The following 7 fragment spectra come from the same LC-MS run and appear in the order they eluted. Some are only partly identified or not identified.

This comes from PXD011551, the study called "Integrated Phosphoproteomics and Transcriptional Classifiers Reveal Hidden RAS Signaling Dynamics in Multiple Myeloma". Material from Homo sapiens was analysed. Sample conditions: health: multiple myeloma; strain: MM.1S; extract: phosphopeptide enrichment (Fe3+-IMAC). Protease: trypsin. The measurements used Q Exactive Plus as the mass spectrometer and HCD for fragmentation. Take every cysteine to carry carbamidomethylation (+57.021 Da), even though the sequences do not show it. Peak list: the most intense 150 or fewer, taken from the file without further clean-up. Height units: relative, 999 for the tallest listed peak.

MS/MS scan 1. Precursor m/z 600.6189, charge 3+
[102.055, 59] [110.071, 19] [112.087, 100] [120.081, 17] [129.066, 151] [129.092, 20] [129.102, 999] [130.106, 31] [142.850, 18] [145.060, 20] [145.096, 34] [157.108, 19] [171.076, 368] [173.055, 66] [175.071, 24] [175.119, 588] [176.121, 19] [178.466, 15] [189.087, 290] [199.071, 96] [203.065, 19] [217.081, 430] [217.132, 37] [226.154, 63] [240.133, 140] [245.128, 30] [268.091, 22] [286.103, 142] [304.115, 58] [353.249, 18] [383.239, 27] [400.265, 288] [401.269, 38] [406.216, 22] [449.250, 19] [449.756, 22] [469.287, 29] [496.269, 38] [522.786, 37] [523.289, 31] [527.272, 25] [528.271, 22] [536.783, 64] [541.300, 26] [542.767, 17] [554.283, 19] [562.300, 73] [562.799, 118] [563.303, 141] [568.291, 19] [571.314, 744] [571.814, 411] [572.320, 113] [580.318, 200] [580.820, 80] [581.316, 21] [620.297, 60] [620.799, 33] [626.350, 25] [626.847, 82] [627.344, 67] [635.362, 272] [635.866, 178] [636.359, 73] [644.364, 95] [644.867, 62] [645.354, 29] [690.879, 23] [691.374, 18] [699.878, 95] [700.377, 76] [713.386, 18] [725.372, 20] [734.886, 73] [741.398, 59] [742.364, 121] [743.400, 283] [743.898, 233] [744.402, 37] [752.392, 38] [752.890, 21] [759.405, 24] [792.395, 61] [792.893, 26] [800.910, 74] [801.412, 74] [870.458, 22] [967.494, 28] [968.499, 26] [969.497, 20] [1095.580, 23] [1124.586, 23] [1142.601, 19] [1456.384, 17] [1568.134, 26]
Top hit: TDSEKPFRGSQS[+79.9663]PKR
Probability correct: 95%
Other candidates: TDSEKPFRGS[+79.9663]QSPKR, probability 5%
The doubt is over which residue is modified.
Theoretical neutral mass: 1798.8363 Da; Intensity explained: 59%; Bonds covered: 5 of 14; Protein match: Thyroid hormone receptor-associated protein 3 (THRAP3, Q9Y2W1); Taxon: Homo sapiens
Fragment matches for the leading candidate: 102.055 [immonium E] | 112.087 [immonium R-NH3] | 120.081 [immonium F] | 145.060 [internal-GS] | 157.108 [y1-H2O] | 175.071 [internal-DS-CO] | 175.119 [y1] | 176.121 [y1+i] | 189.087 [a2] | 199.071 [b2-H2O] | 203.065 [internal-DS] | 217.081 [b2] | 217.132 [internal-PF-CO] | 226.154 [internal-KP] | 245.128 [internal-PF] | 286.103 [b3-H2O] | 304.115 [b3] | 383.239 [y3-NH3] | 400.265 [y3] | 401.269 [y3+i] | 449.250 [y8-H3PO4^2] | 449.756 [y8-H3PO4^2+i] | 469.287 [y4-H3PO4] | 522.786 [y9-H3PO4^2] | 523.289 [y9-H3PO4^2+i] | 571.314 [y10-H3PO4^2] | 571.814 [y10-H3PO4^2+i] | 572.320 [y10-H3PO4^2+2i] | 620.297 [y10^2] | 620.799 [y10^2+i] | 635.362 [y11-H3PO4^2] | 635.866 [y11-H3PO4^2+i] | 699.878 [y12-H3PO4^2] | 700.377 [y12-H3PO4^2+i] | 741.398 [y7-H3PO4] | 743.400 [y13-H3PO4^2] | 743.898 [y13-H3PO4^2+i] | 744.402 [y13-H3PO4^2+2i] | 792.395 [y13^2] | 792.893 [y13^2+i] | 800.910 [y14-H3PO4^2] | 801.412 [y14-H3PO4^2+i]

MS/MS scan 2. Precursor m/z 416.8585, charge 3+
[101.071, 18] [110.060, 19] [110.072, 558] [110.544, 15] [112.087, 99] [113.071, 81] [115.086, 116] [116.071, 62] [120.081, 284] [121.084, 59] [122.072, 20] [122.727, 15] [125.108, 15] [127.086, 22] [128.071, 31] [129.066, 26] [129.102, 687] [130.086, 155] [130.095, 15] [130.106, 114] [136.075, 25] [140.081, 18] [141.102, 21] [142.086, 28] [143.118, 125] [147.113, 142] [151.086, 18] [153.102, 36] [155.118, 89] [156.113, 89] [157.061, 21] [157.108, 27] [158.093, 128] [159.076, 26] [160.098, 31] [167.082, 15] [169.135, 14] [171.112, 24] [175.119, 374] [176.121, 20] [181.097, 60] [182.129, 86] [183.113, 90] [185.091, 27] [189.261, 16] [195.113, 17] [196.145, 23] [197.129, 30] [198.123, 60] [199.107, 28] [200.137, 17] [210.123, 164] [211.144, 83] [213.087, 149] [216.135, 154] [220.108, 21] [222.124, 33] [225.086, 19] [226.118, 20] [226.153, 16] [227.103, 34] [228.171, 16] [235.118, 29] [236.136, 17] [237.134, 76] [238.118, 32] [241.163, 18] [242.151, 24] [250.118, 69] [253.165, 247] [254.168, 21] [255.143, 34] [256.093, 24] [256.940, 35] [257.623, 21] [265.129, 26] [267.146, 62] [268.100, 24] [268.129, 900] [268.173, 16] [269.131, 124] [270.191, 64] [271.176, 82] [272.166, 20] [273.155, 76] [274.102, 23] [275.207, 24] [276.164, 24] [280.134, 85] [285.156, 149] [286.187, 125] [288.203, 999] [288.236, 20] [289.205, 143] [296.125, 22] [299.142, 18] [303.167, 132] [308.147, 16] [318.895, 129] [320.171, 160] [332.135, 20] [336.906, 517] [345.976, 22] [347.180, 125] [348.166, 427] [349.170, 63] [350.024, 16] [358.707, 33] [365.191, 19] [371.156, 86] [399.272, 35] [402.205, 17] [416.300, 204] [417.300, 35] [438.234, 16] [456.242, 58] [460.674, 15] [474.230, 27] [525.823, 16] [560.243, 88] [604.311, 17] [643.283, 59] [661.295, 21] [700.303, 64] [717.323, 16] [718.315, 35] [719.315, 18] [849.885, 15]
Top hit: KKCDY[+79.9663]WIR
Probability correct: 85%
Other candidates: none close
Theoretical neutral mass: 1247.5522 Da; Intensity explained: 24%; Bonds covered: 4 of 7; Protein match: Neutrophil gelatinase-associated lipocalin (LCN2, P80188); Taxon: Homo sapiens
Fragment matches: 112.087 [immonium R-NH3] | 129.102 [b2^2] | 136.075 [immonium Y] | 157.108 [y1-H2O] | 158.093 [y1-NH3] | 175.119 [y1] | 176.121 [y1+i] | 257.623 [b4-H2O^2] | 270.191 [y2-H2O] | 271.176 [y2-NH3] | 288.203 [y2] | 289.205 [y2+i] | 717.323 [y4]

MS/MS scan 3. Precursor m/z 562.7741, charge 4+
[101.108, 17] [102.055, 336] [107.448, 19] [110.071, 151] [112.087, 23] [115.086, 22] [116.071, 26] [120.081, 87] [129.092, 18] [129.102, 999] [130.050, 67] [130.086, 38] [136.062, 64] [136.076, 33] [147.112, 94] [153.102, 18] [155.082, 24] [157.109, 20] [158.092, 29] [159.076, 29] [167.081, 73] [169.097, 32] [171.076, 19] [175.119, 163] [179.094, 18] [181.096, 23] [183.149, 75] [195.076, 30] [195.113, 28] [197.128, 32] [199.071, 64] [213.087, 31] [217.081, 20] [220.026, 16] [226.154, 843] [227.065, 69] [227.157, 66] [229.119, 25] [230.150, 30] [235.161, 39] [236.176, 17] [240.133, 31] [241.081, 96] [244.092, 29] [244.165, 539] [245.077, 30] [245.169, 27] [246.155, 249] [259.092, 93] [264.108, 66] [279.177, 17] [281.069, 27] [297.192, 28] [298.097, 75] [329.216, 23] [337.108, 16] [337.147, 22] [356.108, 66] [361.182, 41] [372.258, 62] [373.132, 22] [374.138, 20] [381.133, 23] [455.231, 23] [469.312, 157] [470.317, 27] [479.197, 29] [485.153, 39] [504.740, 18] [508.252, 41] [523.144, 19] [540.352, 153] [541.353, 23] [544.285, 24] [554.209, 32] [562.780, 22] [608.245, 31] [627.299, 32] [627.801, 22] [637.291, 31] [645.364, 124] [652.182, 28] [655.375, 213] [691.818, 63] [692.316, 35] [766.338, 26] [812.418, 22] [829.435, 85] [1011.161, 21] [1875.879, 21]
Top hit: KVTKNEEPS[+79.9663]EEEIDAPKPK
Probability correct: 99%
Other candidates: none close
Theoretical neutral mass: 2247.0672 Da; Intensity explained: 60%; Bonds covered: 8 of 18; Protein match: Nucleolar RNA helicase 2 (DDX21, Q9NR30); Taxon: Homo sapiens
Fragment matches: 101.108 [a1] | 102.055 [immonium E] | 129.102 [y1-H2O] | 130.086 [y1-NH3] | 147.112 [y1] | 157.109 [y4^3] | 226.154 [y2-H2O] | 227.157 [y2-H2O+i] | 235.161 [y4^2] | 244.165 [y2] | 245.169 [y2+i] | 297.192 [internal-APK] | 329.216 [b3] | 372.258 [y3] | 373.132 [internal-NEE] | 455.231 [b8-NH3^2] | 469.312 [y4] | 470.317 [y4+i] | 523.144 [internal-EEPS[+79.9663]] | 540.352 [y5] | 541.353 [y5+i] | 627.299 [b11-H3PO4^2] | 627.801 [b11-H3PO4^2+i] | 652.182 [internal-PS[+79.9663]EEE] | 655.375 [y6] | 691.818 [b12-H3PO4^2] | 692.316 [b12-H3PO4^2+i] | 766.338 [y13-NH3^2] | 812.418 [b7-NH3] | 829.435 [b7]

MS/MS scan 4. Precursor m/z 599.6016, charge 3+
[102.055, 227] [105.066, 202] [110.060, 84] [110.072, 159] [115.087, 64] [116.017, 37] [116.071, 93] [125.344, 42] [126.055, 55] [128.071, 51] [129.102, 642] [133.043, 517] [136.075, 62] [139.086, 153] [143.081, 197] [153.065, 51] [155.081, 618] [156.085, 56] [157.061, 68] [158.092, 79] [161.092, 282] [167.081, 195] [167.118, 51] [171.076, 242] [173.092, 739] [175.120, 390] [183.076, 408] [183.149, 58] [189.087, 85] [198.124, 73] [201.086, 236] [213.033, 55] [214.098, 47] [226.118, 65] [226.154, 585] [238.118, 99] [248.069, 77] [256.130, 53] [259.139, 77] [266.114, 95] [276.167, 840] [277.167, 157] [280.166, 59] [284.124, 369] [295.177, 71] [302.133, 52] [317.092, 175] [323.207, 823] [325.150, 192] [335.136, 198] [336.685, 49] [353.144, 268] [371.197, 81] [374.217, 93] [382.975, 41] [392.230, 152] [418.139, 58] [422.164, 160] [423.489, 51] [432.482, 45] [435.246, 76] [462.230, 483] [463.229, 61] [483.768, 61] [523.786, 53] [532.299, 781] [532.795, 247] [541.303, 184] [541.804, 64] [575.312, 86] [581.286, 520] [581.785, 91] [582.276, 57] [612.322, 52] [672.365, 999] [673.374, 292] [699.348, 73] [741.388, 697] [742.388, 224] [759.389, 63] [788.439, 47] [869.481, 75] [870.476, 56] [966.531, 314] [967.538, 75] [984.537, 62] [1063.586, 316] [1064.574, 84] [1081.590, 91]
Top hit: EATSSCPPKS[+79.9663]PLGETR
Probability correct: 99%
Other candidates: none close
Theoretical neutral mass: 1795.7812 Da; Intensity explained: 66%; Bonds covered: 8 of 15; Protein match: Hematopoietic SH2 domain-containing protein (HSH2D, Q96JZ2); Taxon: Homo sapiens
Fragment matches: 102.055 [a1] | 133.043 [immonium C(cam)] | 158.092 [y1-NH3] | 161.092 [internal-TS-CO] | 171.076 [internal-TS-H2O] | 173.092 [a2] | 175.120 [y1] | 183.076 [b2-H2O] | 189.087 [internal-TS] | 201.086 [b2] | 226.154 [internal-PK] | 248.069 [internal-SC] | 259.139 [y2-NH3] | 276.167 [y2] | 277.167 [y2+i] | 284.124 [b3-H2O] | 302.133 [b3] | 323.207 [internal-PPK] | 336.685 [y6^2] | 371.197 [y7-H3PO4^2] | 435.246 [y8-H3PO4^2] | 462.230 [y4] | 463.229 [y4+i] | 483.768 [y9-H3PO4^2] | 532.299 [y10-H3PO4^2] | 575.312 [y5] | 581.286 [y10^2] | 581.785 [y10^2+i] | 672.365 [y6] | 673.374 [y6+i] | 699.348 [y13-H3PO4^2] | 741.388 [y7-H3PO4] | 742.388 [y7-H3PO4+i] | 869.481 [y8-H3PO4] | 966.531 [y9-H3PO4] | 967.538 [y9-H3PO4+i] | 1063.586 [y10-H3PO4]

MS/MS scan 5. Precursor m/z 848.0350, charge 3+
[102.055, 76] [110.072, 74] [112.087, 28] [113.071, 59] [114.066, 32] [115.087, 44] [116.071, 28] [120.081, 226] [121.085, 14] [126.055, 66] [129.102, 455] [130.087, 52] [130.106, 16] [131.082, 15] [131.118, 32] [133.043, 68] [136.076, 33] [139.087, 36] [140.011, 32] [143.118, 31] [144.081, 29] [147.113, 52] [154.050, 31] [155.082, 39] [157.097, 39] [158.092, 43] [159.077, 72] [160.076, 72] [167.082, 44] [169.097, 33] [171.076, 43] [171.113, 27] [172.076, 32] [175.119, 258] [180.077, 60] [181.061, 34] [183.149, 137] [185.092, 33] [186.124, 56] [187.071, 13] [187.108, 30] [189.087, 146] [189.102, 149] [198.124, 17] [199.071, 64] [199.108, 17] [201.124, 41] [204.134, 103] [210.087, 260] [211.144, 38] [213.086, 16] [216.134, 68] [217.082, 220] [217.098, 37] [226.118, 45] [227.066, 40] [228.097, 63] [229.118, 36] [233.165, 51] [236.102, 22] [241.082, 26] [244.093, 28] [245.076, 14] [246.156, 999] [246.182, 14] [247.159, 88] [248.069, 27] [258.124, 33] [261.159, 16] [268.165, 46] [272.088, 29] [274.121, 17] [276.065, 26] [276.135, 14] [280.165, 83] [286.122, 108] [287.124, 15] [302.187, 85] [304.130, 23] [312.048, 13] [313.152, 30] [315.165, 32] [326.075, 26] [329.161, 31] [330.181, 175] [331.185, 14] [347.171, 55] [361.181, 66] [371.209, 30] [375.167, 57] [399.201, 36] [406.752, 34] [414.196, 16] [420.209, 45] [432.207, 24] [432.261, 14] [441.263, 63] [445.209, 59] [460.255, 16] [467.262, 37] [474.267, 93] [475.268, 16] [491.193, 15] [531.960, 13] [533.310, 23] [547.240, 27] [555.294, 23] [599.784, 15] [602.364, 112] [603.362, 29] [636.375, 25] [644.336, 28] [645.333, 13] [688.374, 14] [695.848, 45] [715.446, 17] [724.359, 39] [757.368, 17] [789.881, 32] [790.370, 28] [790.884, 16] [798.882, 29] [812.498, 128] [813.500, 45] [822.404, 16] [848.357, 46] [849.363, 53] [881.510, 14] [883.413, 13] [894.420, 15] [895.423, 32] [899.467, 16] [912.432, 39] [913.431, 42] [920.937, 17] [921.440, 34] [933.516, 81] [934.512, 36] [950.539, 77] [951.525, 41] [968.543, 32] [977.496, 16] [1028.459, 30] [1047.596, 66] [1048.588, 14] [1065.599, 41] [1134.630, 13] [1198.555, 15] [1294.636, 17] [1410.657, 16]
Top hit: ASSFLDTSKDCS[+79.9663]PSS[+79.9663]PLKLDAR
Probability correct: 55%
Other candidates: ASS[+79.9663]FLDTSKDCSPSS[+79.9663]PLKLDAR, probability 25%; ASSFLDTS[+79.9663]KDCSPSS[+79.9663]PLKLDAR, probability 10%
The doubt is over which residue is modified.
Protein match: DmX-like protein 1 (DMXL1, Q9Y485); Taxon: Homo sapiens
Fragment matches for the leading candidate: 112.087 [immonium R-NH3] | 120.081 [immonium F] | 121.085 [immonium F+i] | 131.082 [a2] | 133.043 [immonium C(cam)] | 158.092 [y1-NH3] | 159.077 [b2] | 175.119 [y1] | 228.097 [b3-H2O] | 246.156 [y2] | 247.159 [y2+i] | 361.181 [y3] | 375.167 [b4-H2O] | 406.752 [y7^2] | 432.207 [internal-DTSK] | 441.263 [y8-H3PO4^2] | 474.267 [y4] | 475.268 [y4+i] | 491.193 [internal-SKDC] | 533.310 [y10-H3PO4^2] | 602.364 [y5] | 603.362 [y5+i] | 715.446 [y6] | 812.498 [y7] | 813.500 [y7+i] | 881.510 [y8-H3PO4] | 968.543 [y9-H3PO4] | 1065.599 [y10-H3PO4]

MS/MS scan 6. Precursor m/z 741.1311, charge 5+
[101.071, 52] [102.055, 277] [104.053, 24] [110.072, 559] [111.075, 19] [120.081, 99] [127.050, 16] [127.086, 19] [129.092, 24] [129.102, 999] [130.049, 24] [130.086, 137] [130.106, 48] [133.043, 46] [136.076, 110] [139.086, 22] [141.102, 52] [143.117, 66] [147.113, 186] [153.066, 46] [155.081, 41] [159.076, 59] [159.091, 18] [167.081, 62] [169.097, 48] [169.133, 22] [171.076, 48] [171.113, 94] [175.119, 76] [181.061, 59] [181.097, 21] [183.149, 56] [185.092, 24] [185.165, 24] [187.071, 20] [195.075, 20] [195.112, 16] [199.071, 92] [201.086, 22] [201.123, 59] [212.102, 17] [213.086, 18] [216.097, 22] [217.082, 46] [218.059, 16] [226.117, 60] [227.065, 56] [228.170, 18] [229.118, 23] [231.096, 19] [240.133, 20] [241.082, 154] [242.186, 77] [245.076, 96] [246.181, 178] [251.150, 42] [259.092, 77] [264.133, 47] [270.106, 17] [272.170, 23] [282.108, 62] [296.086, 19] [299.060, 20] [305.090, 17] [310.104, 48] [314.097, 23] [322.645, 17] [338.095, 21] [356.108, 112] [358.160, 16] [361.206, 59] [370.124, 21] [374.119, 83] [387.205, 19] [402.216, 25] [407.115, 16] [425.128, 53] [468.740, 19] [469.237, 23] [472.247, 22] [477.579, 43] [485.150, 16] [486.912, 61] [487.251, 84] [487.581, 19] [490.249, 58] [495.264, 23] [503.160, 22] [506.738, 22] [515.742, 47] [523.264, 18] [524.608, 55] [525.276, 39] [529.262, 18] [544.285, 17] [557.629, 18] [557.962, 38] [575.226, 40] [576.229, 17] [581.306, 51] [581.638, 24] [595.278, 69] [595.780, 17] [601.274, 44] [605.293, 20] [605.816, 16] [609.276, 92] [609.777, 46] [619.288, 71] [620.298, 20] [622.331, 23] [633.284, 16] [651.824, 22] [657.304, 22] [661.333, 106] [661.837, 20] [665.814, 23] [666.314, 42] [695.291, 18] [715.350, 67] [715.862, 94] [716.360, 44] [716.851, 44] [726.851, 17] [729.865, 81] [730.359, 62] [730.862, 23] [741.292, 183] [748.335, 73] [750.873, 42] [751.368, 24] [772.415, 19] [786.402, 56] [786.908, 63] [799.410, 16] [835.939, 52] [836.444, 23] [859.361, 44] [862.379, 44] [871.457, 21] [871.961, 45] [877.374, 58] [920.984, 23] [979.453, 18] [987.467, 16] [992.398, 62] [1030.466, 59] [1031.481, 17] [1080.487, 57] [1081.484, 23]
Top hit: LKCGSGPVHISGQHLVAVEEDAES[+79.9663]EDEEEEDVK
Probability correct: 99%
Other candidates: none close
Theoretical neutral mass: 3700.6088 Da; Intensity explained: 51%; Bonds covered: 19 of 32; Protein match: Nucleophosmin (NPM1, P06748); Taxon: Homo sapiens
Fragment matches: 101.071 [immonium Q] | 102.055 [immonium E] | 110.072 [immonium H] | 111.075 [immonium H+i] | 129.102 [y1-H2O] | 130.086 [y1-NH3] | 130.106 [y1-H2O+i] | 133.043 [immonium C(cam)] | 147.113 [y1] | 228.170 [y2-H2O] | 242.186 [b2] | 246.181 [y2] | 305.090 [internal-CGS] | 356.108 [internal-EED-H2O] | 358.160 [internal-VEE] | 361.206 [y3] | 374.119 [internal-EED] | 402.216 [b3] | 468.740 [b9^2] | 469.237 [b9^2+i] | 472.247 [y4-H2O] | 486.912 [b14^3] | 487.251 [b14^3+i] | 487.581 [b14^3+2i] | 490.249 [y4] | 503.160 [internal-EDEE] | 524.608 [b15^3] | 525.276 [b10^2] | 557.629 [b16^3] | 581.306 [b17^3] | 581.638 [b17^3+i] | 601.274 [y5-H2O] | 619.288 [y5] | 661.333 [b13^2] | 661.837 [b13^2+i] | 729.865 [b14^2] | 748.335 [y6] | 786.402 [b15^2] | 786.908 [b15^2+i] | 799.410 [b8] | 835.939 [b16^2] | 836.444 [b16^2+i] | 859.361 [y7-H2O] | 871.457 [b17^2] | 877.374 [y7] | 920.984 [b18^2] | 992.398 [y8]

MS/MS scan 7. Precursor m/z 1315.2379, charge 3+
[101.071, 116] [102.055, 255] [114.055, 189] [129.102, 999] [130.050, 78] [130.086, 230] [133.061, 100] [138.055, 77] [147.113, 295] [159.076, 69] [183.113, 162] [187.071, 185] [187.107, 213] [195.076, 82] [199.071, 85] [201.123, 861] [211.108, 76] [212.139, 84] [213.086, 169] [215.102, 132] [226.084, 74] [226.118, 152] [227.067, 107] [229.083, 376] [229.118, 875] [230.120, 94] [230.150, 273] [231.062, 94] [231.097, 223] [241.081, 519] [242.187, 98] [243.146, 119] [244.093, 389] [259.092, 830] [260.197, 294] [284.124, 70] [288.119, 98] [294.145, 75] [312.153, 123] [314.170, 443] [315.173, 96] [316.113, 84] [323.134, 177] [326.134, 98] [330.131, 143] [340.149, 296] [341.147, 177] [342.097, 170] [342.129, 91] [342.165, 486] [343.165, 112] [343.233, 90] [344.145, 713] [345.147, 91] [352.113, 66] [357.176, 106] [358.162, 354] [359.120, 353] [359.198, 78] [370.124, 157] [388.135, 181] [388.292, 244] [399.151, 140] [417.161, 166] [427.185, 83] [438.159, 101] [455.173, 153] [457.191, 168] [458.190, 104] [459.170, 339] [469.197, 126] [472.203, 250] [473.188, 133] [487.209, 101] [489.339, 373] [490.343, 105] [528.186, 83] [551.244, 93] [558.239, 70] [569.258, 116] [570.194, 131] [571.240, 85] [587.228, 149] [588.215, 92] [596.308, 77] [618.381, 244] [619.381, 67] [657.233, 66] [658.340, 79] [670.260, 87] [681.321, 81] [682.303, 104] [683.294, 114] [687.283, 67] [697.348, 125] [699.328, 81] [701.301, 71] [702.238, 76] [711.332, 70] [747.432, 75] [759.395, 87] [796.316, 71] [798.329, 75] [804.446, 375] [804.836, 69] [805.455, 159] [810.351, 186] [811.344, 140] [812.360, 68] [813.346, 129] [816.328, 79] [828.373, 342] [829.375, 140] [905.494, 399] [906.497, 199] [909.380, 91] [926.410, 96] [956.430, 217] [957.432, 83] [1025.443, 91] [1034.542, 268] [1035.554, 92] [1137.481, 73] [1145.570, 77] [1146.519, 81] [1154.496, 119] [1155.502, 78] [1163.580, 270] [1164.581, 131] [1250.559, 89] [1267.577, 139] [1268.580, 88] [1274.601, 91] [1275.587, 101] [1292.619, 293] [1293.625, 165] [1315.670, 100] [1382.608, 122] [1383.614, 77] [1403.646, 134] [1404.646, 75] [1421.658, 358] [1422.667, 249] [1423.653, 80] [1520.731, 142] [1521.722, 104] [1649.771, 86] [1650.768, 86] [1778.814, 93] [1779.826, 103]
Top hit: [+42.0106]-ADIDNKEQS[+79.9663]ELDQDLDDVEEVEEEETGEETKLK
Probability correct: 99%
Other candidates: none close
Theoretical neutral mass: 3942.6791 Da; Intensity explained: 58%; Bonds covered: 22 of 32; Protein match: Nucleosome assembly protein 1-like 1 (NAP1L1, P55209); Taxon: Homo sapiens
Fragment matches: 101.071 [immonium Q] | 102.055 [immonium E] | 114.055 [b1] | 129.102 [y1-H2O] | 130.086 [y1-NH3] | 147.113 [y1] | 229.083 [b2] | 242.187 [y2-H2O] | 260.197 [y2] | 288.119 [internal-ETG] | 314.170 [a3] | 315.173 [a3+i] | 316.113 [internal-GEE] | 330.131 [internal-DDV] | 340.149 [internal-ELD-H2O] | 342.165 [b3] | 343.165 [b3+i] | 343.233 [internal-TKL] | 344.145 [internal-DID] | 345.147 [internal-DID+i] | 357.176 [internal-LDQ] | 358.162 [internal-ELD] | 359.120 [internal-DQD] | 370.124 [internal-EEE-H2O] | 388.135 [internal-EEE] | 388.292 [y3] | 417.161 [internal-EETG] | 457.191 [b4] | 458.190 [internal-DIDN] | 459.170 [internal-DLDD] | 472.203 [internal-LDQD] | 473.188 [internal-DVEE] | 489.339 [y4] | 490.343 [y4+i] | 571.240 [b5] | 618.381 [y5] | 619.381 [y5+i] | 681.321 [b6-H2O] | 682.303 [b6-NH3] | 699.328 [b6] | 711.332 [y12^2] | 796.316 [b13-NH3^2] | 804.446 [y7] | 805.455 [y7+i] | 813.346 [b14-H3PO4^2] | 828.373 [b7] | 829.375 [b7+i] | 905.494 [y8] | 906.497 [y8+i] | 956.430 [b8] | 957.432 [b8+i] | 1025.443 [b9-H3PO4] | 1034.542 [y9] | 1035.554 [y9+i] | 1145.570 [y10-H2O] | 1154.496 [b10-H3PO4] | 1155.502 [b10-H3PO4+i] | 1163.580 [y10] | 1164.581 [y10+i] | 1267.577 [b11-H3PO4] | 1268.580 [b11-H3PO4+i] | 1274.601 [y11-H2O] | 1275.587 [y11-NH3] | 1292.619 [y11] | 1293.625 [y11+i] | 1382.608 [b12-H3PO4] | 1383.614 [b12-H3PO4+i] | 1403.646 [y12-H2O] | 1404.646 [y12-H2O+i] | 1421.658 [y12] | 1422.667 [y12+i] | 1520.731 [y13] | 1521.722 [y13+i] | 1649.771 [y14] | 1650.768 [y14+i] | 1778.814 [y15] | 1779.826 [y15+i]